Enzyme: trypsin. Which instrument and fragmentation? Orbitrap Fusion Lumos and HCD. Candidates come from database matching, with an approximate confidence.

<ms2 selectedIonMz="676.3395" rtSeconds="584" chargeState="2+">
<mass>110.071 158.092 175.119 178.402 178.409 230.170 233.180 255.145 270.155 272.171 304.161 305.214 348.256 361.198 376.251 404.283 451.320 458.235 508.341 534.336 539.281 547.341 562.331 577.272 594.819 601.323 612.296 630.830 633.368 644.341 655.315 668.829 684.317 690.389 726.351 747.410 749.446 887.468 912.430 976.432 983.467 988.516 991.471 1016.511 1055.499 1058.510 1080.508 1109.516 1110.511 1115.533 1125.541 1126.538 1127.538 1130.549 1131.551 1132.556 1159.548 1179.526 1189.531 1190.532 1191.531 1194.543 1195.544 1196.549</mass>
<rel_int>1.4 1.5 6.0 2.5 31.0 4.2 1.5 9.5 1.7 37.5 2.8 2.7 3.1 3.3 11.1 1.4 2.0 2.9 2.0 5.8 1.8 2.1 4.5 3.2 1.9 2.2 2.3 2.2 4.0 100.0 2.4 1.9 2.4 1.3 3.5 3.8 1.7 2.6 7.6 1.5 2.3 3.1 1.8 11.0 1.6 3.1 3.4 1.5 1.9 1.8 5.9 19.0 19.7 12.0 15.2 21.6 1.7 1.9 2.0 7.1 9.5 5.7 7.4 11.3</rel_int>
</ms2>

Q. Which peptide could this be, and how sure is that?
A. [+304.2071]-AWAGGM[+15.9949]GEPR (99%)

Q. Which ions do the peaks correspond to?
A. y1 (175.12), y2 (272.17), y4 (458.24), y9 (976.43), b1 (376.25), b2 (562.33), b3 (633.37), b4 (690.39), b5 (747.41), b8 (1080.51), y1-NH3 (158.09), y2-NH3 (255.15), y7-CH4SO (655.32), y8-CH4SO (726.35), y9-CH4SO (912.43), b7-CH4SO (887.47), b8-CH4SO (1016.51), b9-H2O (1159.55), a1 (348.26), a2 (534.34), precursor-CH4SO 2+ (644.34), whole tag (305.21)